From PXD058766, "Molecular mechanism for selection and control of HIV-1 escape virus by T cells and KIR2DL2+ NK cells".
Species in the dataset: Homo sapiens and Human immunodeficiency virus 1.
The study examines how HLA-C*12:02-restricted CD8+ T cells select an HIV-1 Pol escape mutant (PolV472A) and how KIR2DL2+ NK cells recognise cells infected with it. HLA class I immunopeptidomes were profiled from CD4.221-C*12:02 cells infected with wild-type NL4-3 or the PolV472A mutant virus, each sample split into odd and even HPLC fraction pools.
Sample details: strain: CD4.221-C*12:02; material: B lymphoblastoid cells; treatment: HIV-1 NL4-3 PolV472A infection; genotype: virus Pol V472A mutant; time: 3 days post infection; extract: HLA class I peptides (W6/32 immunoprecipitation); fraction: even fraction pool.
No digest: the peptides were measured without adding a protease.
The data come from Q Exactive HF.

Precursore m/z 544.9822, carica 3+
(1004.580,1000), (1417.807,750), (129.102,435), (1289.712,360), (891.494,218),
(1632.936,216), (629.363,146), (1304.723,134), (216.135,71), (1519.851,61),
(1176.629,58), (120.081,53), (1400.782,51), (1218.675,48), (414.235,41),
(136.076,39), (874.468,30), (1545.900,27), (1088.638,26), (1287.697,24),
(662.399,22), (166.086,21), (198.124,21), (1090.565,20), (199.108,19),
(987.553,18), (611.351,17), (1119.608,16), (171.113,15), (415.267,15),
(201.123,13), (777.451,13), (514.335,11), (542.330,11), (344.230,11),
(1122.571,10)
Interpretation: SKKAVDWRLFRNI - almost certain, 99%
Calculated mass: 1631.9260 Da
Error: -0.7 ppm
Backbone bonds with an ion: 7 of 12
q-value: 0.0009
Source protein: Sodium-dependent phosphate transporter 1 (SLC20A1, Q8WUM9)
Location: 638-650
Species: Homo sapiens
Neutral mass: 1631.925 Da
Marked peaks: imm(F) 120.081, int AV 171.113, b2-H2O 198.124, b2-NH3 199.108, b2 216.135, b3 344.230, int KAVD 414.235, b4 415.267, b5 514.335, b6-H2O 611.351, b6 629.363, y5 662.399, y7-NH3 987.553, y7 1004.580, y8 1119.608, y9 1218.675, y10 1289.712, y11-NH3 1400.782, y11 1417.807, y12 1545.900, p 1632.936